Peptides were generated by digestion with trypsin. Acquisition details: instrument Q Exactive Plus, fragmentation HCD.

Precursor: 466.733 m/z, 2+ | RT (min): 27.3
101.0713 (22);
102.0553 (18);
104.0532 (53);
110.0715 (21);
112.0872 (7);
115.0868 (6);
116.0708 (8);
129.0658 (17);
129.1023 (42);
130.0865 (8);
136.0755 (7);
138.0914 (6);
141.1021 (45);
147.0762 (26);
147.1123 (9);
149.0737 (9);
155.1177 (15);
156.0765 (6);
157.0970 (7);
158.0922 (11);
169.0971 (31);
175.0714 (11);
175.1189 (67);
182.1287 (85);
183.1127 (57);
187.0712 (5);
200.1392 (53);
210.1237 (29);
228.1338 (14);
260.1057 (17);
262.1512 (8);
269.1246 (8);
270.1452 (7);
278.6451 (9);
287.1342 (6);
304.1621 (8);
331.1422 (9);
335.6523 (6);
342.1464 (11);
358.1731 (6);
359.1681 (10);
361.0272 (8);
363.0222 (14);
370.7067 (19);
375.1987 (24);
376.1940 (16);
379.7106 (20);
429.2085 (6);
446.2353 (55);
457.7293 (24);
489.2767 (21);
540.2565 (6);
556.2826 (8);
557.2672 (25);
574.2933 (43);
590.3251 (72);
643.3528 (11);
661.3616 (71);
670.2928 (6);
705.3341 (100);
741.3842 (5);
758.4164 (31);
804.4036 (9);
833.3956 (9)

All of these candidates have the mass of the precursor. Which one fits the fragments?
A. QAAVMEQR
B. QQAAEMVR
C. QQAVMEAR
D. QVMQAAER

D: QVMQAAER. Matched b and y ion counts: 2 for A, 2 for B, 3 for C and 8 for D.

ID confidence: 0.99
Ion assignments:
| m/z | ion |
|---|---|
| 175.1189 | y1 |
| 304.1621 | y2 |
| 375.1987 | y3 |
| 446.2353 | y4 |
| 574.2933 | y5 |
| 705.3341 | y6 |
| 804.4036 | y7 |
| 228.1338 | b2 |
| 158.0922 | y1-NH3 |
| 287.1342 | y2-NH3 |
| 358.1731 | y3-NH3 |
| 429.2085 | y4-NH3 |
| 556.2826 | y5-H2O |
| 557.2672 | y5-NH3 |
| 278.6451 | y5-H2O²⁺ |
| 210.1237 | b2-H2O |
| 342.1464 | b3-NH3 |
| 540.2565 | b5-H2O |
| 101.0713 | a1 |
| 200.1392 | a2 |
| 457.7293 | precursor-H2O²⁺ |
| 260.1057 | int MQ |
| 331.1422 | int MQA |
| 102.0553 | imm E |
| 104.0532 | imm M |
| 112.0872 | imm R-NH3 |